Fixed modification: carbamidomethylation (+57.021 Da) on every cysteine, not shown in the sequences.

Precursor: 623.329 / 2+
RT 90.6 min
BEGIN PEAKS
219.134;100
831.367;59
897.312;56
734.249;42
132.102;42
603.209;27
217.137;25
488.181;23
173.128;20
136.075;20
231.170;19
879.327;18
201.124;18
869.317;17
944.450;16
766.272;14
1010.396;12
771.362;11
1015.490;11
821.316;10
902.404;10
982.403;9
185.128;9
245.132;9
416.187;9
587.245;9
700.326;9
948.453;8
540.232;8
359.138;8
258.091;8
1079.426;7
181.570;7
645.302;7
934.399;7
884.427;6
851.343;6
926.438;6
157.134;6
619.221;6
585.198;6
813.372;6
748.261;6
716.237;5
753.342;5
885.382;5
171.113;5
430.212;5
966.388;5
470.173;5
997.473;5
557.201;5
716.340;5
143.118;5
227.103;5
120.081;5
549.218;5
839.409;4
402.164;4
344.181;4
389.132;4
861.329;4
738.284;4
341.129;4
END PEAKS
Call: MIGGASQADLAVL
How sure: very strong, 99%
Other possibilities: none found
PTMs: none
Formula: C53H92N14O18S
Monoisotopic mass: 1244.6435 Da
Explained intensity: 26%
Bonds covered: 8 of 12
Precursor neutral mass: 1244.643 Da
Specificity: one end was not made by the enzyme
Order not fixed by the main ion series: M1-I2, G3-A5, S6-Q7
Peak annotations:
BEGIN PEAKS
219.134;100 [?]
831.367;59 [b9]
897.312;56 [?]
734.249;42 [?]
132.102;42 [y1]
603.209;27 [?]
217.137;25 [a2]
488.181;23 [?]
173.128;20 [?]
136.075;20 [?]
231.170;19 [y2]
879.327;18 [?]
201.124;18 [?]
869.317;17 [?]
944.450;16 [b10]
766.272;14 [?]
1010.396;12 [?]
771.362;11 [?]
1015.490;11 [b11]
821.316;10 [?]
902.404;10 [?]
982.403;9 [?]
185.128;9 [?]
245.132;9 [b2]
416.187;9 [?]
587.245;9 [?]
700.326;9 [?]
948.453;8 [?]
540.232;8 [?]
359.138;8 [?]
258.091;8 [?]
1079.426;7 [?]
181.570;7 [?]
645.302;7 [b7]
934.399;7 [?]
884.427;6 [?]
851.343;6 [?]
926.438;6 [b10-H2O]
157.134;6 [?]
619.221;6 [?]
585.198;6 [?]
813.372;6 [?]
748.261;6 [?]
716.237;5 [?]
753.342;5 [?]
885.382;5 [?]
171.113;5 [?]
430.212;5 [b5]
966.388;5 [?]
470.173;5 [?]
997.473;5 [b11-H2O]
557.201;5 [?]
716.340;5 [b8]
143.118;5 [?]
227.103;5 [?]
120.081;5 [?]
549.218;5 [?]
839.409;4 [?]
402.164;4 [int. SQAD]
344.181;4 [?]
389.132;4 [?]
861.329;4 [?]
738.284;4 [?]
341.129;4 [?]
END PEAKS

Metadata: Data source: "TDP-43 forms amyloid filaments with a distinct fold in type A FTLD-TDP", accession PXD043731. Sample source (organism): Homo sapiens. Peptides were generated by digestion with chymotrypsin. These are HCD spectra acquired on Orbitrap Eclipse.